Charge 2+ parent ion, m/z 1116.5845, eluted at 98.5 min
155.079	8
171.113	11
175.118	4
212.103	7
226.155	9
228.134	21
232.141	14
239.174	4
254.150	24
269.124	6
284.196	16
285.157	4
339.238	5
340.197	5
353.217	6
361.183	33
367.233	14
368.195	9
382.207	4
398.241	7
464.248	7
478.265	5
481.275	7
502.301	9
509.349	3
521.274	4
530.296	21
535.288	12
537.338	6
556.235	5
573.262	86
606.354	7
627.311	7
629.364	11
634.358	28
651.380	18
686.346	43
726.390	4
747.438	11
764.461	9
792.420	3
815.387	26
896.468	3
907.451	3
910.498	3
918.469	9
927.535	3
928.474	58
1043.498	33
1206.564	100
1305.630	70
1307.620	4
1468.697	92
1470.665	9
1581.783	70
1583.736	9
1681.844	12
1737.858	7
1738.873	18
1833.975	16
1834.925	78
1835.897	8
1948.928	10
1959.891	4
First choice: GLINPGVLYVYDLELPDEGR - almost certain
Modified residues: none; Formula: C102H158N24O32; Error: +3.2 ppm; Source protein: Nudix hydrolase domain-containing protein (SMACR_07688, A0A8S9A2U0); Precursor neutral mass: 2231.154 Da
Labelled peaks: 155.079 (PG internal), 171.113 (b2), 175.118 (y1), 212.103 (NP internal), 228.134 (IN internal), 232.141 (y2), 254.150 (PGV internal), 269.124 (NPG internal), 284.196 (b3), 361.183 (y3), 367.233 (PGVL internal), 368.195 (NPGV internal), 382.207 (INPG internal), 398.241 (b4), 478.265 (b5-NH3), 530.296 (PGVLY internal), 535.288 (b6-NH3), 556.235 (y5-NH3), 573.262 (y5), 629.364 (PGVLYV internal), 634.358 (b7-NH3), 651.380 (b7), 686.346 (y6), 747.438 (b8-NH3), 764.461 (b8), 815.387 (y7), 910.498 (b9-NH3), 927.535 (b9), 928.474 (y8), 1043.498 (y9), 1206.564 (y10), 1305.630 (y11), 1468.697 (y12), 1581.783 (y13), 1737.858 (y15), 1834.925 (y16)

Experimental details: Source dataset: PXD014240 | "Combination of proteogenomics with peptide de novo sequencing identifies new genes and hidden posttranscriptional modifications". The sample is from Sordaria macrospora. Conditions of this sample: strain: R19027 (wild type); genotype: wild type; genome: PRJNA391581; material: mycelium; time: 7 days; medium: BMM liquid medium; method: trypsin digestion, pH 8. Digestion was done with trypsin.